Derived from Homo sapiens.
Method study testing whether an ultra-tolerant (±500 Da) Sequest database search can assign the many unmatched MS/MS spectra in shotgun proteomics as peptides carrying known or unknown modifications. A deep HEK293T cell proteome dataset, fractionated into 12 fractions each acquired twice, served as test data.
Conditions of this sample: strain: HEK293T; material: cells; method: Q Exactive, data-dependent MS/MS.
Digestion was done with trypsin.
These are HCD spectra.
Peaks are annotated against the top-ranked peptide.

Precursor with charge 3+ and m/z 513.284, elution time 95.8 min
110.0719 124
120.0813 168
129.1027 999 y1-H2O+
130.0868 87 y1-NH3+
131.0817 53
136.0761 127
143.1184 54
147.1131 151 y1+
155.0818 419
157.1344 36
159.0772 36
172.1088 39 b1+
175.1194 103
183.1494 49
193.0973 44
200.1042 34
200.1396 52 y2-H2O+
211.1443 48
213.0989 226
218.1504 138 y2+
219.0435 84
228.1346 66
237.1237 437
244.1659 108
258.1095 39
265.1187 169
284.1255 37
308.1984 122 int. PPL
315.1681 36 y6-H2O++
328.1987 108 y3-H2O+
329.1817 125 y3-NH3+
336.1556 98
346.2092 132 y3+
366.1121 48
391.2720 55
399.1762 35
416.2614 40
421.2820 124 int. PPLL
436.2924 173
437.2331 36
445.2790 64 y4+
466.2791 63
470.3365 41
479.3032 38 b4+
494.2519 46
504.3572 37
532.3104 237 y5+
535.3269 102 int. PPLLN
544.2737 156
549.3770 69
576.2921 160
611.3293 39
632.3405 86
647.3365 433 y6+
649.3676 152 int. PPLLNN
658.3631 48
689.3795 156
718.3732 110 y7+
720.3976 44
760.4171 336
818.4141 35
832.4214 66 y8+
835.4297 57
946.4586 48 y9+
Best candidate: [Carbamyl]-KPPLLNNADSVQAK, probability 0.99
Formula: C66H112N20O22
Calculated monoisotopic mass: 1536.8260 Da